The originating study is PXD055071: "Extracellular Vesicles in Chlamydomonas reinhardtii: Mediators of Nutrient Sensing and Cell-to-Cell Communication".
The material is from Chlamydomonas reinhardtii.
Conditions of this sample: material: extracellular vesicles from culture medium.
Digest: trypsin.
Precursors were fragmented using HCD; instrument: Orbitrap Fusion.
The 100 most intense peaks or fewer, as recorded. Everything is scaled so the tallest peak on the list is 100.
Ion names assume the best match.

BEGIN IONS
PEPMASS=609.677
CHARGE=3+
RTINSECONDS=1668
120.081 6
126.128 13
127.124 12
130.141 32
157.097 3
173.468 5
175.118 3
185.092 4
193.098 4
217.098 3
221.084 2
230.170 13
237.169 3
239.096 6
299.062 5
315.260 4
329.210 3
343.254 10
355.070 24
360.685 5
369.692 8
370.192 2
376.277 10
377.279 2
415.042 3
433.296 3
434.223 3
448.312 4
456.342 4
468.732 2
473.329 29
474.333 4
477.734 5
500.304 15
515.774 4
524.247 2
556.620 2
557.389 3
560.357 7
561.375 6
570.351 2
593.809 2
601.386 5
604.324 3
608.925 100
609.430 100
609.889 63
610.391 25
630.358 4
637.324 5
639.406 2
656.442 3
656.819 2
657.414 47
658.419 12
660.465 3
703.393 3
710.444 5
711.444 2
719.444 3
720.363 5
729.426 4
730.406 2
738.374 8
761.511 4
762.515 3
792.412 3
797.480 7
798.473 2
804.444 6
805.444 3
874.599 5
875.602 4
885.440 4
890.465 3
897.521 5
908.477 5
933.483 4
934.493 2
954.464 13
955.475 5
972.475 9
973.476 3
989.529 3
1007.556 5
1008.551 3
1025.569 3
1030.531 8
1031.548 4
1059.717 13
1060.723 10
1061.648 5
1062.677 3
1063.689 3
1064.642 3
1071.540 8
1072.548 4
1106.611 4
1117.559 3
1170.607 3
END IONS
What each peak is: y(1) +K[+229.1629] at 376.277, y(2) +P at 473.329, y(2) 2+ at 237.169, y(3) +S at 560.357, y(4) +P at 657.414, y(4) 2+ at 329.210, b(2) +[+229.1629]-M[+15.9949]M[+15.9949] at 524.247, b(3) +L at 637.324, b(4) +T at 738.374, b(5) +F at 885.440, b(6) +S at 972.475, b(7) +V at 1071.540, b(8) +V at 1170.607, y(4)-H2O at 639.406, b(4)-H2O at 720.363, b(6)-CH4SO at 908.477, b(6)-H2O at 954.464, b(8)-CH4SO at 1106.611, immonium F at 120.081, intact tag at 230.170, tag reporter at 126.128, tag reporter at 127.124, tag reporter at 130.141, y(1) isotope at 377.279, y(2) isotope at 474.333, y(4) isotope at 658.419, b(6)-H2O isotope at 955.475, b(6) isotope at 973.476, b(7) isotope at 1072.548
Call: [+229.1629]-M[+15.9949]M[+15.9949]LTFSVVPSPK[+229.1629] - 0.99
Modifications: a TMT 6/10/11-plex tag on the N-terminus, oxidation on M1, oxidation on M2 and a TMT 6/10/11-plex tag on K12
Elemental formula: C77[13C]8H141N15[15N]2O22S2
Explained intensity: 32%
Bond coverage: 10 of 11
Protein match: Tubulin beta-1/beta-2 chain (TUBB1, P04690)
Protein positions: 163-174